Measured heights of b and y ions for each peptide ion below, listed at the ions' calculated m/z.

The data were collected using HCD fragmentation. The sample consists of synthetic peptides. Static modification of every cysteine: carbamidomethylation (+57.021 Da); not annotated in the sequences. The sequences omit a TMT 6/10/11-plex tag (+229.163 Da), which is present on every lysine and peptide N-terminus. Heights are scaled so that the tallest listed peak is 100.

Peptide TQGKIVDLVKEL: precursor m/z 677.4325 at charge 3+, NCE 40
331.22 15 b1
437.28 22 b4++
459.28 10 b2
493.82 19 b5++
516.30 4 b3
543.36 13 b6++
600.87 100 b7++
618.40 23 y3
657.41 24 b8++
706.95 14 b9++
717.47 17 y4
786.51 7 y10++
830.55 26 y5
850.54 6 y11++
873.56 5 b4
945.58 12 y6
986.64 2 b5
1044.65 13 y7
1085.71 2 b6
1157.73 7 y8
1200.74 10 b7
1412.89 2 b9

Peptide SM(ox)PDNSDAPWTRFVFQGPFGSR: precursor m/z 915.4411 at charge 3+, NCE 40
175.12 21 y1
262.15 3 y2
317.20 28 b1
319.17 4 y3
464.24 9 b2
466.24 2 y4
563.29 8 y5
620.32 16 y6
649.34 3 y11++
676.32 3 b4
699.87 3 y12++
748.37 7 y7
792.91 2 y13++
841.43 14 y14++
876.95 100 y15++
895.44 21 y8
934.47 5 y16++
992.42 7 b7
994.51 12 y9
1035.00 21 y18++
1063.46 5 b8
1092.52 2 y19++
1140.04 6 b18++
1141.04 12 y20++
1141.58 30 y10

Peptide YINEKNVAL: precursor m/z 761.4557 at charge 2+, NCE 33
393.23 34 b1
506.32 17 b2
553.83 15 b5++
610.86 57 b6++
620.36 7 b3
660.39 100 b7++
695.91 96 b8++
749.40 11 b4
773.51 12 y5
902.55 4 y6
1016.59 11 y7
1129.68 10 y8

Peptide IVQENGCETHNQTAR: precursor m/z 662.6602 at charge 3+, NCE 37
175.12 39 y1
246.16 11 y2
343.25 53 b1
347.20 21 y3
363.69 38 y6++
414.21 15 y7++
442.32 84 b2
475.26 34 y4
558.75 8 y9++
570.38 72 b3
587.26 18 y10++
589.31 100 y5
644.28 5 y11++
699.42 53 b4
726.36 74 y6
756.36 11 b11++
813.47 30 b5
820.39 5 b12++
822.36 5 y14++
827.41 58 y7
870.49 35 b6
956.45 43 y8
1030.52 16 b7
1116.49 14 y9
1159.56 19 b8
1173.51 19 y10
1260.61 16 b9
1287.55 9 y11

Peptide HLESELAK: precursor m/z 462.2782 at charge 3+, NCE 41
184.12 9 b1++
240.66 6 b2++
305.18 12 b3++
348.70 8 b4++
367.23 100 b1
376.28 59 y1
413.22 2 b5++
447.31 79 y2
480.31 29 b2
560.40 23 y3
609.36 22 b3
689.44 4 y4
696.39 16 b4
776.47 4 y5
825.43 11 b5

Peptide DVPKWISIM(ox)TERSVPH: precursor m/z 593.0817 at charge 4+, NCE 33
156.08 86 y1
253.13 58 y2
345.20 12 b1
362.69 5 y6++
444.27 11 b2
449.79 64 b4++
542.83 40 b5++
599.37 28 b6++
642.89 45 b7++
644.37 5 b12+++
673.38 48 b13+++
699.43 17 b8++
706.40 100 b14+++
738.75 23 b15+++
772.95 5 b9++
825.42 8 y7
1172.57 4 y10

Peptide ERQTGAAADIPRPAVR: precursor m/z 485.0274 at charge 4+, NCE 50
175.12 100 y1
221.64 4 y4++
258.16 17 b2++
274.19 6 y2
322.19 3 b3++
345.22 10 y3
348.22 21 y6++
359.21 30 b1
372.71 2 b4++
401.22 19 b5++
404.76 35 y7++
436.74 36 b6++
442.28 94 y4
462.27 2 y8++
472.26 26 b7++
497.79 2 y9++
507.78 10 b8++
515.31 25 b2
533.31 4 y10++
565.29 42 b9++
597.34 3 y12++
621.84 2 b10++
670.36 1 b11++
695.43 4 y6
801.44 5 b5
808.52 1 y7
832.46 2 b14++
872.48 9 b6
943.52 6 b7
1014.55 2 b8
1129.58 11 b9

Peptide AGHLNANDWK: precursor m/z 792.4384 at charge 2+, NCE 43
301.21 33 b1
358.23 48 b2
376.28 44 y1
495.29 94 b3
562.36 100 y2
608.37 22 b4
677.38 17 y3
722.41 33 b5
791.42 7 y4
793.45 10 b6
862.46 13 y5
907.49 11 b7
976.50 17 y6
1022.52 24 b8